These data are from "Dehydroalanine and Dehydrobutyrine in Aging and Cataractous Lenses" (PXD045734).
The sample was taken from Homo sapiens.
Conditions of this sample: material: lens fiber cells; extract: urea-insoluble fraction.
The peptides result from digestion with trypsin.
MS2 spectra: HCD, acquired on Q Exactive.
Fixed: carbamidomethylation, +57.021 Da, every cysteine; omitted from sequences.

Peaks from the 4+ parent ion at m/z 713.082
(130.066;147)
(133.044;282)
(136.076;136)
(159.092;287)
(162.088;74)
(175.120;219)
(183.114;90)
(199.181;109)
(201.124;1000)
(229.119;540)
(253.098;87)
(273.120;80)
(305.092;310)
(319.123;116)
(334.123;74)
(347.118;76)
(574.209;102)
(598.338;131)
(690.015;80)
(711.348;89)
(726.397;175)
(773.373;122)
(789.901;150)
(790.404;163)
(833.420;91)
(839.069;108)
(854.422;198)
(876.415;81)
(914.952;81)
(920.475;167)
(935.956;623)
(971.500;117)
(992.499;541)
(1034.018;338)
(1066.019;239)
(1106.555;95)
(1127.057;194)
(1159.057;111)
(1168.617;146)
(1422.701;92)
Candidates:
- VESGCWM(+15.99)IYERPNYQGHQYFLR (prob. 0.99)
Mods: oxidation on M7
Elemental formula: C128H181N35O36S2
Intensity explained: 78%
Cleavages seen: 12 of 21
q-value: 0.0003
Protein's organism: Homo sapiens
Residues the ladder does not order: V1-E2, S3-C5, P12-Q15, G16-H17, Y19-L21
Fragment matches: {"133.04": "Imm-C(cam)", "136.08": "Imm-Y", "159.09": "Imm-W", "175.12": "y1", "201.12": "a2", "229.12": "b2", "305.09": "int SGC", "319.12": "int CW-CO", "334.12": "int WM(+15.99)", "347.12": "int CW", "598.34": "y4", "726.40": "y5", "789.90": "y12^2", "790.40": "y12^2+i", "854.42": "y13^2", "920.48": "y7", "935.96": "y14^2", "992.50": "y15^2", "1034.02": "y16-CH4SO^2", "1066.02": "y16^2", "1127.06": "y17-CH4SO^2", "1159.06": "y17^2", "1422.70": "y11"}